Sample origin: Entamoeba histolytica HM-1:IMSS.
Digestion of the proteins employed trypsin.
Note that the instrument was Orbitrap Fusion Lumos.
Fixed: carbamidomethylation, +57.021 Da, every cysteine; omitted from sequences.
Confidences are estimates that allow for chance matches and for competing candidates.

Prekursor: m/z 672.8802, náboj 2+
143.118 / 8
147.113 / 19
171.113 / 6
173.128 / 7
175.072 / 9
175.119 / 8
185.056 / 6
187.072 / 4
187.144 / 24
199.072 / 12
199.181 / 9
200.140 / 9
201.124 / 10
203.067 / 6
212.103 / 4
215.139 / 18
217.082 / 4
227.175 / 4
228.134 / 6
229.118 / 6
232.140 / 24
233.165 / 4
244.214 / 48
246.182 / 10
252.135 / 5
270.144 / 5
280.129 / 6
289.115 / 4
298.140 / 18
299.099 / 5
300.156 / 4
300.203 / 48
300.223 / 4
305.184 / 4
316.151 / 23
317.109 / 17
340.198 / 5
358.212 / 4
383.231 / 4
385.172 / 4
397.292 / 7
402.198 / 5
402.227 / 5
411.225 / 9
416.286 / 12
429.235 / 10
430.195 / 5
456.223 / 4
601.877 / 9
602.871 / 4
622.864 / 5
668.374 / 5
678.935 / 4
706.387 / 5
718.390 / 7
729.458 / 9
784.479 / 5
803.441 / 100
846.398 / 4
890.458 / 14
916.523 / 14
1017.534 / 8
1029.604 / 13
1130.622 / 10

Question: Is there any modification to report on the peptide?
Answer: None.

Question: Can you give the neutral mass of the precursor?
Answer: Neutral mass: 1343.746 Da; formula: (m/z − 1.00728) × 2.

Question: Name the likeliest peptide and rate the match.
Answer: ESVLLPFLVDGR
Match probability: 0.99

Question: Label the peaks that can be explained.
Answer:
  175.119 y1
  199.072 b2-H2O
  217.082 b2
  232.140 y2
  298.140 b3-H2O
  316.151 b3
  358.212 internal LPF
  402.227 y7++
  411.225 b4-H2O
  429.235 b4
  706.387 y6
  803.441 y7
  916.523 y8
  1029.604 y9

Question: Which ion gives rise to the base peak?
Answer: mz=803.441; ion=y7; description=the last 7 residues (PFLVDGR), charge 1+

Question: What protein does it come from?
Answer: DEAD/DEAH box helicase, putative (EHI_134610, C4M010), residues 599 to 610.